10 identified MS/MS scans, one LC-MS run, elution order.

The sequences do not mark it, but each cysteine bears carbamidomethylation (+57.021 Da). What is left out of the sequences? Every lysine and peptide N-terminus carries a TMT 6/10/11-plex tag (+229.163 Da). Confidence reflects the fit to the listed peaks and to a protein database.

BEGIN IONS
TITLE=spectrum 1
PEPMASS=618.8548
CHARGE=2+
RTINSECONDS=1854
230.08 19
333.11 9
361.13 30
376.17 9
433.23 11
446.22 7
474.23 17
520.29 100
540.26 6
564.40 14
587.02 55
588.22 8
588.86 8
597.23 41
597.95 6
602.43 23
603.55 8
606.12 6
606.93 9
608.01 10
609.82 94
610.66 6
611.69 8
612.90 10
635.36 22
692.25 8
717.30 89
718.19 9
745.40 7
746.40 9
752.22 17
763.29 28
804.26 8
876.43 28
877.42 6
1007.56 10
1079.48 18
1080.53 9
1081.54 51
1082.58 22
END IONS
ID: MIQDSGK, confident
Modified residues: only the fixed ones; Mass error: +0.1 ppm; Intensity explained: 60%; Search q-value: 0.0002
Peak labels: 520.29 [y3] | 609.82 [precursor-H2O^2+] | 717.30 [b4] | 361.13 [b1] | 876.43 [y6] | 763.29 [y5] | 602.43 [b3] | 635.36 [y4] | 474.23 [b2] | 433.23 [y2] | 718.19 [b4 13C] | 746.40 [y5-NH3] | 333.11 [a1] | 376.17 [y1] | 804.26 [b5] | 603.55 [b3 13C] | 745.40 [y5-H2O] | 446.22 [a2] | 877.42 [y6 13C]

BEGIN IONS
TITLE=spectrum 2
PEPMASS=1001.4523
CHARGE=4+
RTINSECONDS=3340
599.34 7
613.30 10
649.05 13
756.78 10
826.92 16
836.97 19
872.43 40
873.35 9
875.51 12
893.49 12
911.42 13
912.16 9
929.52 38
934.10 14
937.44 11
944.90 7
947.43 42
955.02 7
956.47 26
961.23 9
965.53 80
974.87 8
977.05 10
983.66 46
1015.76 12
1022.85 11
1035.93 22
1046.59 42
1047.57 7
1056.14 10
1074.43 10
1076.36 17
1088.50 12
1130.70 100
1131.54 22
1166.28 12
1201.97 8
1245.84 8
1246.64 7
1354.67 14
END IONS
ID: GNCFCYGHASECAPAPGAPAHAEGMVHGACICK, fairly confident
Modified residues: only the fixed ones; Mass error: +2.1 ppm; Intensity explained: 41%; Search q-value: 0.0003
Peak labels: 1130.70 [y20^2+] | 1046.59 [y18^2+] | 872.43 [b13^2+] | 956.47 [b15^2+] | 836.97 [b12^2+] | 934.10 [y15^2+] | 1166.28 [y21^2+] | 1088.50 [b7] | 937.44 [y6] | 1022.85 [b27^3+] | 756.78 [b11^2+] | 613.30 [b8^2+] | 1074.43 [y7] | 1245.84 [y22^2+]

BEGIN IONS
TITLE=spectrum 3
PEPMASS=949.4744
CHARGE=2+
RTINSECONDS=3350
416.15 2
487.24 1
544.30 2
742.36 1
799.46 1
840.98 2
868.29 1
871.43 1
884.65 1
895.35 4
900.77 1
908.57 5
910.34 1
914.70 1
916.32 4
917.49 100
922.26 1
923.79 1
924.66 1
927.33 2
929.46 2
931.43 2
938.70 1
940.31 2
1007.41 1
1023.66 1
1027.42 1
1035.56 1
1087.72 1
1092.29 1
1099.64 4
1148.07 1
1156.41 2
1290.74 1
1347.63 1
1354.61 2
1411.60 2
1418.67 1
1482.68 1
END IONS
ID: GEAGPTGPMGAM(ox)GPLGPR, fairly confident
Modified residues: oxidation on M12; Mass error: -2.4 ppm; Intensity explained: 5%; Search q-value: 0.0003
Peak labels: 1099.64 [y11] | 940.31 [precursor-H2O^2+] | 1411.60 [y15]

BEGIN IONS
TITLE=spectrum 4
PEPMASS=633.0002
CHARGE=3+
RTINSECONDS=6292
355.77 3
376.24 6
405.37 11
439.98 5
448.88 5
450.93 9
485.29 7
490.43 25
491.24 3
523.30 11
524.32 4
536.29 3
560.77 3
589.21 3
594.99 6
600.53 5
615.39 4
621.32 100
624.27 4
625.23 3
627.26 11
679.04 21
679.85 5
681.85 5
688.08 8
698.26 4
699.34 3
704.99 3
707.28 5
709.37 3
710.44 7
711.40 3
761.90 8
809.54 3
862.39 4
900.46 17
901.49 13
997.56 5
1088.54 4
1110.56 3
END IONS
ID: EGNPAPEYTWFK, fairly confident
Modified residues: only the fixed ones; Mass error: -1.9 ppm; Intensity explained: 17%; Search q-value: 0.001
Peak labels: 679.04 [b10-H2O^2+] | 523.30 [y2] | 376.24 [y1] | 594.99 [b9^2+] | 600.53 [y7^2+] | 698.26 [b5] | 524.32 [y2 13C] | 709.37 [y3]

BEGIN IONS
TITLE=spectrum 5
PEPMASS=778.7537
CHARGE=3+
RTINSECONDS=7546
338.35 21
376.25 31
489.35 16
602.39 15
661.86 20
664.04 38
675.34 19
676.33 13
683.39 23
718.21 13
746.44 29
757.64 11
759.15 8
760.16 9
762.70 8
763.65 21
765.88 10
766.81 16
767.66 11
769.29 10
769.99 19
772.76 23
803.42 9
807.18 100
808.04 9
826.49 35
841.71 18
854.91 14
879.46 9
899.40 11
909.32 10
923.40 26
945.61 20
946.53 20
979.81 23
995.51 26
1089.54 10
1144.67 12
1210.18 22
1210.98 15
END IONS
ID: DLRDFMSVELTDGHIK, confident
Modified residues: only the fixed ones; Mass error: -2.7 ppm; Intensity explained: 38%; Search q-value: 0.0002
Peak labels: 664.04 [y15^3+ or y10^2+] | 826.49 [b12^2+] | 376.25 [y1] | 995.51 [y15^2+ or y7-NH3] | 923.40 [b14^2+] | 683.39 [y4] | 772.76 [precursor-H2O^3+] | 661.86 [b9^2+] | 489.35 [y2] | 854.91 [b13^2+] | 718.21 [b10^2+] | 899.40 [y6] | 769.29 [b11^2+] | 803.42 [y12^2+]

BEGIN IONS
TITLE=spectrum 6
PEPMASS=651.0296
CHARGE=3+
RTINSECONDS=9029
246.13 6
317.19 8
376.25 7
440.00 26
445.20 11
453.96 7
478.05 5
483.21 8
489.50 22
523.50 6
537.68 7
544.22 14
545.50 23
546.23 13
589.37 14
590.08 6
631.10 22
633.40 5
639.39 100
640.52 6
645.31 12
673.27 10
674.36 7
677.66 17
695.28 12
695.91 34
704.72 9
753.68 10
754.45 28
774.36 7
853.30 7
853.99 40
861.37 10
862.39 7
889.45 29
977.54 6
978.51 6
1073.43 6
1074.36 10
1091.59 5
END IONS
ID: VYDSVLALSTEVQAAR, fairly confident
Modified residues: only the fixed ones; Mass error: +2.3 ppm; Intensity explained: 48%; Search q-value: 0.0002
Peak labels: 639.39 [b10^2+] | 889.45 [b15^2+ or b6-NH3] | 589.37 [b9^2+] | 544.22 [y5] | 546.23 [b8^2+] | 695.28 [b11-H2O^2+] | 645.31 [precursor-H2O^3+] | 445.20 [y4] | 673.27 [y6] | 753.68 [b12^2+] | 861.37 [y8] | 704.72 [b11^2+] | 317.19 [y3] | 774.36 [y7] | 853.30 [b14^2+] | 523.50 [y10^2+] | 246.13 [y2] | 977.54 [b7]

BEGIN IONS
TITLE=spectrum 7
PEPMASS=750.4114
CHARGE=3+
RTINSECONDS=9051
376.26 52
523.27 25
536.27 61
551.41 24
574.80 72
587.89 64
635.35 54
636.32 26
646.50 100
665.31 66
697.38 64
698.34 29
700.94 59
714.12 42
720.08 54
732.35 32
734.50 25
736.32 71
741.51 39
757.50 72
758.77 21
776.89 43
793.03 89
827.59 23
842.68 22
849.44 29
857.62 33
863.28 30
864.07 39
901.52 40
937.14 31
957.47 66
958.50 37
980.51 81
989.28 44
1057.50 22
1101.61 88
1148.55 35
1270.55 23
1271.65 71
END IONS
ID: SLGSLTIAEPAMIAECK, confident
Modified residues: only the fixed ones; Mass error: -4.0 ppm; Intensity explained: 49%; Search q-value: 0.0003
Peak labels: 793.03 [b14^2+] | 1101.61 [b9] | 980.51 [y6] | 574.80 [y8^2+] | 757.50 [b13^2+] | 736.32 [y4] | 665.31 [y3] | 536.27 [y2] | 700.94 [b12^2+] | 635.35 [b11^2+] | 376.26 [y1] | 901.52 [b7] | 1148.55 [y8] | 857.62 [b15^2+] | 849.44 [y5] | 551.41 [b9^2+]

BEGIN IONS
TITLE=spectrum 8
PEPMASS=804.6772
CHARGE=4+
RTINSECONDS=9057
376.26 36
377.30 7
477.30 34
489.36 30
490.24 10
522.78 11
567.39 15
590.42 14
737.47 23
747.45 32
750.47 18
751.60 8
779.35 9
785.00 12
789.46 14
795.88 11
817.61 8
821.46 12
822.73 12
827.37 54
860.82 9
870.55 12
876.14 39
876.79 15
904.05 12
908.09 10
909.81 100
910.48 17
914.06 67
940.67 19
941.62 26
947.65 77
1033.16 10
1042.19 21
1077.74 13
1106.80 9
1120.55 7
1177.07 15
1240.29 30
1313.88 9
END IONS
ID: GNSGLGFSIAGGTDNPHIGDDPGIFITK, fairly confident
Modified residues: only the fixed ones; Mass error: +4.1 ppm; Intensity explained: 28%; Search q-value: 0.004
Peak labels: 376.26 [y1] | 477.30 [y2] | 1240.29 [b24^2+] | 737.47 [y4] | 1042.19 [y18^2+] | 910.48 [y25^3+] | 876.79 [y14^2+] | 590.42 [y3] | 789.46 [b15^2+] | 1077.74 [y19^2+] | 1033.16 [y18-H2O^2+] | 1106.80 [b21^2+] | 1313.88 [b25^2+] | 377.30 [y1 13C]

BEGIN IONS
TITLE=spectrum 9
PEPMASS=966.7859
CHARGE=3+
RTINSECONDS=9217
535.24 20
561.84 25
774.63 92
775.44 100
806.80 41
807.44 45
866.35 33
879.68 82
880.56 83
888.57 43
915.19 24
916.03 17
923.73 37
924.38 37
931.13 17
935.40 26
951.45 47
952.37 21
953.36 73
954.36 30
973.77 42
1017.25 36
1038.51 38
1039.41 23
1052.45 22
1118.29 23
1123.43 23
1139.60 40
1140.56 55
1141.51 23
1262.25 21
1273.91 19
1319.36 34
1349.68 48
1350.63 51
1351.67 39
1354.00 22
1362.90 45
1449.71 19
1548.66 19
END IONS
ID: SLDGTTFSPWQYYAVSDSECLSR, fairly confident
Modified residues: only the fixed ones; Mass error: -0.8 ppm; Intensity explained: 53%; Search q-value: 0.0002
Peak labels: 879.68 [b13-H2O^2+] | 953.36 [y8] | 951.45 [b7] | 1362.90 [b22^2+] | 888.57 [b13^2+] | 973.77 [b15^2+] | 806.80 [b12^2+] | 1038.51 [b8] | 924.38 [b14^2+] | 1017.25 [b16^2+] | 1319.36 [b21^2+] | 866.35 [y7] | 954.36 [y8 13C] | 935.40 [y8-H2O] | 915.19 [b14-H2O^2+] | 1123.43 [y10] | 1118.29 [b18^2+] | 1039.41 [b8 13C] | 1052.45 [y9] | 1354.00 [b22-H2O^2+ or b22-NH3^2+] | 952.37 [b7 13C] | 535.24 [y4] | 1449.71 [b11 or y12] | 931.13 [y15^2+]

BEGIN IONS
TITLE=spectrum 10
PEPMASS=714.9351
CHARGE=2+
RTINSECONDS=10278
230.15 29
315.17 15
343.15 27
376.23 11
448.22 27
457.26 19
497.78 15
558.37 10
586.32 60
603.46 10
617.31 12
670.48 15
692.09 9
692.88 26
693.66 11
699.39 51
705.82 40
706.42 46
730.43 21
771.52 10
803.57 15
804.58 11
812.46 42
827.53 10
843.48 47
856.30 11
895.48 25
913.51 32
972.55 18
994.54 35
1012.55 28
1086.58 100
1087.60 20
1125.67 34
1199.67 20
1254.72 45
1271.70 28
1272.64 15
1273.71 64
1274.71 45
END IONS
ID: INEIITVLER, confident
Modified residues: only the fixed ones; Mass error: +0.4 ppm; Intensity explained: 61%; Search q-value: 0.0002
Peak labels: 1086.58 [y9] | 586.32 [b3] | 699.39 [b4] | 843.48 [y7] | 1254.72 [b9] | 812.46 [b5] | 705.82 [precursor-H2O^2+] | 994.54 [b7-H2O] | 1125.67 [b8] | 913.51 [b6] | 1012.55 [b7] | 343.15 [b1] | 895.48 [b6-H2O] | 730.43 [y6] | 1087.60 [y9 13C] | 457.26 [b2] | 972.55 [y8] | 315.17 [a1] | 617.31 [y5] | 558.37 [a3]

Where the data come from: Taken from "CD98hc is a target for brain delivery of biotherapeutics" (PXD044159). Organism(s): Homo sapiens. The study engineers an Fc-based transport vehicle binding CD98hc (SLC3A2) to carry antibodies across the blood-brain barrier, and characterises its kinetics and biodistribution in knock-in mice and cynomolgus monkeys. These runs are TMT-multiplexed proteomics of isolated brain vessels (capillaries), likely used to profile membrane transporter targets such as CD98hc at the blood-brain barrier. The runs are two TMT sets, each split into 8 high-pH fractions. The peptides result from digestion with trypsin. How were the spectra acquired? On Orbitrap Fusion, using CID. The fragment scans are low resolution (about ±0.5 m/z).